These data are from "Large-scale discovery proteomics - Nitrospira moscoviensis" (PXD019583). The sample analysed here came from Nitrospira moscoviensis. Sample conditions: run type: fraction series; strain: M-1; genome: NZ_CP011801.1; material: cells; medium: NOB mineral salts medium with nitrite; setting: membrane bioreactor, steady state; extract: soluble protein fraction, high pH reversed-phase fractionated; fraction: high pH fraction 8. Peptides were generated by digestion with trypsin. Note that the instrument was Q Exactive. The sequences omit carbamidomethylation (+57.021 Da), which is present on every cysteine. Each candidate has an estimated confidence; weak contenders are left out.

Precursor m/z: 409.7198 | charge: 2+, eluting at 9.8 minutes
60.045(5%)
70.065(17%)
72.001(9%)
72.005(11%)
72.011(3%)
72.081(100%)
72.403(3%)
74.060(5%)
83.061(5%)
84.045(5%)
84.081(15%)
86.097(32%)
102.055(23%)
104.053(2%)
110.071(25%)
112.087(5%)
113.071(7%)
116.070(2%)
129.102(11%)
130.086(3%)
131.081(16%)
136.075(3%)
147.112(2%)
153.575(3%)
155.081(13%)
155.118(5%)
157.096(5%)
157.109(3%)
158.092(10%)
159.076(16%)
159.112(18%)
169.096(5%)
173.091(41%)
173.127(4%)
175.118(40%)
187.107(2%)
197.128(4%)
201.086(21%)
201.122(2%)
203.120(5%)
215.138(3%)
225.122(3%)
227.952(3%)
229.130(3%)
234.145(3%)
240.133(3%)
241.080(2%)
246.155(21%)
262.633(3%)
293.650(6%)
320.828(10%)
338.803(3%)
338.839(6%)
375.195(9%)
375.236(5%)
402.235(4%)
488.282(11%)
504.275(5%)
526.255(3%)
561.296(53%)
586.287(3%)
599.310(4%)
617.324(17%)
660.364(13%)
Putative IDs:
1. ASVGETVR: almost certain, 99%
Modifications: none
Molecular formula: C33H59N11O13
Precursor error: -5.3 ppm
Bonds covered: 5 of 7
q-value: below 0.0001
Species: Nitrospira moscoviensis
Observed mass: 817.425 Da
Order not fixed by the main ion series: A1-S2, T6-V7
Peaks accounted for: 175.118 -> y1, 375.236 -> y3, 504.275 -> y4, 561.296 -> y5, 660.364 -> y6, 159.076 -> b2, 157.109 -> y1-H2O, 158.092 -> y1-NH3, 240.133 -> b3-H2O, 131.081 -> a2, 60.045 -> Imm-S, 72.081 -> Imm-V, 74.060 -> Imm-T, 84.045 -> Imm-E-H2O, 102.055 -> Imm-E, 112.087 -> Imm-R-NH3